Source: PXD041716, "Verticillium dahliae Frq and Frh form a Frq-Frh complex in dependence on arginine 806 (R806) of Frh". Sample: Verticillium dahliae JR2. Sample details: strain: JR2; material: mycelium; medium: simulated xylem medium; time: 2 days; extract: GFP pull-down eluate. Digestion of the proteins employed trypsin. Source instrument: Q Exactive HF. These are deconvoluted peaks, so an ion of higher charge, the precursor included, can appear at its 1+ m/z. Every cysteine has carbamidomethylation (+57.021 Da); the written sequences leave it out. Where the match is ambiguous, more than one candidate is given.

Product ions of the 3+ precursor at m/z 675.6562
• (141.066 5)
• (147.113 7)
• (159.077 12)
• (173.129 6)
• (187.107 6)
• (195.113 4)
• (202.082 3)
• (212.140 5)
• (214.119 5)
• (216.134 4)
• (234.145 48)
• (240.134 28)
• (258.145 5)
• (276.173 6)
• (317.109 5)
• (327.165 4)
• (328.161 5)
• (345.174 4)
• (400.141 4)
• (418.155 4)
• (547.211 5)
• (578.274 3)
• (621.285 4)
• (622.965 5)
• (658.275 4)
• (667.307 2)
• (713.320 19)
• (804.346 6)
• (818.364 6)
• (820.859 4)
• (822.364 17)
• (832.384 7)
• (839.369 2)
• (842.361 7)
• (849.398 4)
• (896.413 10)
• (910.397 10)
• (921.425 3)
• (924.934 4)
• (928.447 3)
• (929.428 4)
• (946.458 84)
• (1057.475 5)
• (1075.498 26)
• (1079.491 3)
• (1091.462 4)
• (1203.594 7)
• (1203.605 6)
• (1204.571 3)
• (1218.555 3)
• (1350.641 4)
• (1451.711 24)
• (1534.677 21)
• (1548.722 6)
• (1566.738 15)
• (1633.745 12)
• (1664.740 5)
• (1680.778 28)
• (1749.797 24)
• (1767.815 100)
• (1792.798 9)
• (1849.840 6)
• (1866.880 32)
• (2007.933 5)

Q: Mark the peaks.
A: {"y1": 147.113, "y2": 234.145, "y7": 849.398, "y8": 946.458, "y9": 1075.498, "y10": 1203.594, "y12": 1451.711, "y13": 1566.738, "y14": 1680.778, "y15": 1767.815, "y16": 1866.880, "y16 3+": 622.965, "b2": 159.077, "b3": 258.145, "b4": 345.174, "b8": 822.364, "b10": 1079.491, "b16 2+": 896.413, "y2-H2O": 216.134, "y7-NH3": 832.384, "y8-H2O": 928.447, "y8-NH3": 929.428, "y13-H2O": 1548.722, "y15-H2O": 1749.797, "y16-NH3": 1849.840, "y16-H2O 2+": 924.934, "b2-H2O": 141.066, "b3-H2O": 240.134, "b4-H2O": 327.165, "b7-NH3": 658.275, "b8-H2O": 804.346, "internal-VS": 187.107, "internal-SN": 202.082, "internal-FK": 276.173, "internal-SND": 317.109, "internal-SNDT": 418.155, "internal-PSQRED": 713.320}

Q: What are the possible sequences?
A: GTVSNDTFKEPSQREDSK
Certainty: 99%
Next best: none